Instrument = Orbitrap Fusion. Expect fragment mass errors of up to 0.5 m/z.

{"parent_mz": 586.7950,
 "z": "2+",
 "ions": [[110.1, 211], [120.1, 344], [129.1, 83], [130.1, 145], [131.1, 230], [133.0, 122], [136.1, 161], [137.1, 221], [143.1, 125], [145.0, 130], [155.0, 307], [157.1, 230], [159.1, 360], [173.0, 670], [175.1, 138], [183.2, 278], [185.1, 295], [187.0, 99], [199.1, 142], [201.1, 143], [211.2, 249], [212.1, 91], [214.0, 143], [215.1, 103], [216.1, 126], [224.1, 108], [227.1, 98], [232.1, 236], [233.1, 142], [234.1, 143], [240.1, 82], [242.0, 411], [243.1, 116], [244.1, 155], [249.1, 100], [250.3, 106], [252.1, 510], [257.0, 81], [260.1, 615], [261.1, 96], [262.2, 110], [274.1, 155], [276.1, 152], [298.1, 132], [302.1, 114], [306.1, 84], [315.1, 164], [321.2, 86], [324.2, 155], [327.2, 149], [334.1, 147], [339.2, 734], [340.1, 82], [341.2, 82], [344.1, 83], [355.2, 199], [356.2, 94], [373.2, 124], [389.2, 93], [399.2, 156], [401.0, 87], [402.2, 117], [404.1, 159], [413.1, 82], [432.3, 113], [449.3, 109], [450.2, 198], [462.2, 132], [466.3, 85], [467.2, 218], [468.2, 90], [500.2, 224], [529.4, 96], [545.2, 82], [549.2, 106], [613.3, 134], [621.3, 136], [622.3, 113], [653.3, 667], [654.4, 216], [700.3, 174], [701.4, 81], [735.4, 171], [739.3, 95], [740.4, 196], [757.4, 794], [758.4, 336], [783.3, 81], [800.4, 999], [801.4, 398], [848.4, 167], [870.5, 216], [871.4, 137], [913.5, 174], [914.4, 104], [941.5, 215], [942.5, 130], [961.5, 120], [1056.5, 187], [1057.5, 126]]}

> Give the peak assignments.
800.4: y6+ | 339.2: y3+ | 173.0: b2+ | 653.3: y5+ | 260.1: b3+ | 252.1: y2+ | 242.0: b3-H2O+ | 801.4: y6+ isotope | 159.1: W immonium | 120.1: F immonium | 155.0: y1+ | 232.1: a3+ | 137.1: y1-H2O+ | 467.2: y4+ | 654.4: y5+ isotope | 355.2: b4-H2O+ | 450.2: y4-NH3+ | 913.5: y7+ | 327.2: y5++ | 234.1: y2-H2O+ | 145.0: a2+ | 1057.5: y9+ | 373.2: b4+ | 449.3: y4-H2O+ | 914.4: y7+ isotope | 529.4: y9++ | 468.2: y4+ isotope | 321.2: y3-H2O+ | 783.3: y6-NH3+

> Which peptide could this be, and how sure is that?
* DGSLFWQSPK(+8.01) (confidence 0.99)